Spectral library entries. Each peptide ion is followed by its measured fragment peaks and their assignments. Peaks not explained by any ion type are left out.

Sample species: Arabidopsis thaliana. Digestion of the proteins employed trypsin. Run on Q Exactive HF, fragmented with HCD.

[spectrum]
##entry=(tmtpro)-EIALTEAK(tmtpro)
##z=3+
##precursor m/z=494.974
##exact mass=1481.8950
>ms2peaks
102.056:28 E immonium
203.103:15 internal-TE-CO
213.087:6 internal-TE-H2O
231.098:9 internal-TE
305.214:21 whole tag
406.262:8 a1
434.257:53 b1
451.320:92 y1
519.347:11 a2
522.358:50 y2
547.342:64 b2
590.384:7 a3
618.378:100 b3
633.390:4 y3-H2O
651.399:14 y3
731.462:20 b4
752.447:7 y4
814.500:10 b5-H2O
Reliability: near certain, 99%